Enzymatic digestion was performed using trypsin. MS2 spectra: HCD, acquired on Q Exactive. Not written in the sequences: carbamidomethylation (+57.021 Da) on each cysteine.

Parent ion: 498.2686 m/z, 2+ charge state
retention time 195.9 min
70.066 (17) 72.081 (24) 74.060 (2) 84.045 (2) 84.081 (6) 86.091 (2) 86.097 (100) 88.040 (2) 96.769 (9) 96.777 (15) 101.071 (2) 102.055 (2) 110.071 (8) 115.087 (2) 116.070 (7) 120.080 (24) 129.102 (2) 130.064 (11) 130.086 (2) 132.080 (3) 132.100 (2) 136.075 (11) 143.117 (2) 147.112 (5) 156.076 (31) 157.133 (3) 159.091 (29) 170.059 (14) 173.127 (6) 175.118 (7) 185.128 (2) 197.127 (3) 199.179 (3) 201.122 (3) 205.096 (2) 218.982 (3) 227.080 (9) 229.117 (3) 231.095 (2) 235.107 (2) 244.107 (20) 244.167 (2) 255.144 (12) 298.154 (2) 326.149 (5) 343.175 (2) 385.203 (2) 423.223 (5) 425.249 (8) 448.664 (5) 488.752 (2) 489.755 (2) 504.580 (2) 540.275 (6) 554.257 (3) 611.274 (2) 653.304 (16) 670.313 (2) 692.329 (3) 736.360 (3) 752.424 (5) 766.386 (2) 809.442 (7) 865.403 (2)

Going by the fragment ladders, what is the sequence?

Precursor m/z = 498.2686, charge = 2+, neutral mass = 994.523 Da.

y series, read from the C-terminus, beginning at water plus a proton (19.018):
y1 156.076: +137.058 = H
y2 255.144: +99.068 = V
y4 425.249: +170.105 = a gap, perhaps A + V, or G + L/I
y5 540.275: +115.026 = D
y7 752.424: +212.149 = a gap, perhaps L/I + V
y8 809.442: +57.018 = G
Subtracting the last y ion from MH+: 186.09 = W

Take a proton (1.007) as the start and read the b series from the N-terminus:
b2 244.107: +243.100 = a gap, perhaps D + Q, or E + N, or G + W
b3 343.175: +99.068 = V

The complement of y 540.275 lies 113.09 from b 343.175: L/I

These singly charged ions give only part of the sequence: WGVLD{170.105}VH. L stands for leucine or isoleucine, which have the same mass.

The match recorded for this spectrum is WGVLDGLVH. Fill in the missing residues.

170.105 Da is GL, whose residues add up to 170.106.
Calculated mass 994.524 Da; observed 994.523 Da.

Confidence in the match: 99%
Assigned peaks:
ion	m/z
imm. V	72.081
imm. L/I	86.097
imm. D	88.040
imm. H	110.071
y1	156.076
imm. W	159.091
internal-LD-CO	201.122
internal-LD	229.117
b2	244.107
y2	255.144
b3	343.175
y4	425.249
precursor-NH3(2+)	489.755
y5	540.275
y7	752.424
y8	809.442